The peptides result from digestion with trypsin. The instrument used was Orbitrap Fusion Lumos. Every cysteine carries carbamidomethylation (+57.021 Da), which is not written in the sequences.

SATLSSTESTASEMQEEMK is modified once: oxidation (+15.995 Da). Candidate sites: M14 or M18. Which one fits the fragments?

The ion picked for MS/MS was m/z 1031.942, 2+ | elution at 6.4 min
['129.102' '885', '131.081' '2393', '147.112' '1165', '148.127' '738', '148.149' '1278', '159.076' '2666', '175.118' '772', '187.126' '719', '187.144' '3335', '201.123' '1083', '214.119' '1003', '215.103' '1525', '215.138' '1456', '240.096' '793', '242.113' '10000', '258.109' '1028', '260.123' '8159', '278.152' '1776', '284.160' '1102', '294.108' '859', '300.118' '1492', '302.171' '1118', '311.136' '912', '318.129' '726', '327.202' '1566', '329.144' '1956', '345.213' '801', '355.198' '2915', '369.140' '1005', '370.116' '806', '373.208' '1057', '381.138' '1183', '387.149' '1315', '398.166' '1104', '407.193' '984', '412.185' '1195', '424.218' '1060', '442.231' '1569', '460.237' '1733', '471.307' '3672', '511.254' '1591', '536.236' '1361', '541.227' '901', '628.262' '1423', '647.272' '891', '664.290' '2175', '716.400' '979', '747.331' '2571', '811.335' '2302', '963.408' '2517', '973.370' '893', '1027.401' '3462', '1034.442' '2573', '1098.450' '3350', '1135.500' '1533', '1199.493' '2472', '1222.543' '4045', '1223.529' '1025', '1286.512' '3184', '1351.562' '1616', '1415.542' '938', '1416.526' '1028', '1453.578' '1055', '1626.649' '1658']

The modified residue is M14: SATLSSTESTASEM(ox)QEEMK. Ion evidence (y2 at 278.152, y4 at 536.236 and y5 at 664.290) fits M14, not M18.

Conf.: 99%
Ion assignments:
129.102,y1-H2O
131.081,a2
147.112,y1
159.076,b2
187.144,internal TL-CO
201.123,internal LS
215.138,internal TL
240.096,internal QE-H2O
242.113,b3-H2O
258.109,internal QE
260.123,b3
278.152,y2
284.160,internal TLS-H2O
300.118,internal STE-H2O
302.171,internal TLS
318.129,internal STE
345.213,a4
355.198,b4-H2O
369.140,internal QEE-H2O
373.208,b4
387.149,internal QEE
407.193,y3
442.231,b5-H2O
460.237,b5
536.236,y4
647.272,y5-NH3
664.290,y5
747.331,y6-CH4SO
811.335,y6
963.408,y8-CH4SO
1027.401,y8
1034.442,y9-CH4SO
1098.450,y9
1199.493,y10
1286.512,y11
1351.562,y12-CH4SO
1415.542,y12